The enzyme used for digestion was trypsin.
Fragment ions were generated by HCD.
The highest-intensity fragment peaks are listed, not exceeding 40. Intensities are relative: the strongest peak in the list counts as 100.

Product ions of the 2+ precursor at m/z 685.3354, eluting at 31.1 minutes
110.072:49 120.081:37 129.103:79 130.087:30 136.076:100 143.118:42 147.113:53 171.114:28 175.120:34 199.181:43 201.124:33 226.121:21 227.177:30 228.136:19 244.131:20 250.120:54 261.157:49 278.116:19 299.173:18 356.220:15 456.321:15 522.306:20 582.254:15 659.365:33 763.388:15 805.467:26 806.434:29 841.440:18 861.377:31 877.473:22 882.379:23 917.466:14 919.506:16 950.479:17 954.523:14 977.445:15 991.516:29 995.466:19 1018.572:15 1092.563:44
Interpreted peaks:
175.12 y1 +R
522.31 y4 +ALY
659.37 y5 +H
806.43 y6 +F
877.47 y7 +A
991.52 y8 +N
1092.56 y9 +T
278.12 b2 +NY
250.12 a2
110.07 imm. H
120.08 imm. F
136.08 imm. Y
Proposed sequence: NYTNAFHALYR
Confidence: 0.99
Elemental formula: C63H88N18O17; Calculated monoisotopic mass: 1368.6575 Da; Bond coverage: 7 of 10; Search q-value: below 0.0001; Neutral mass: 1368.656 Da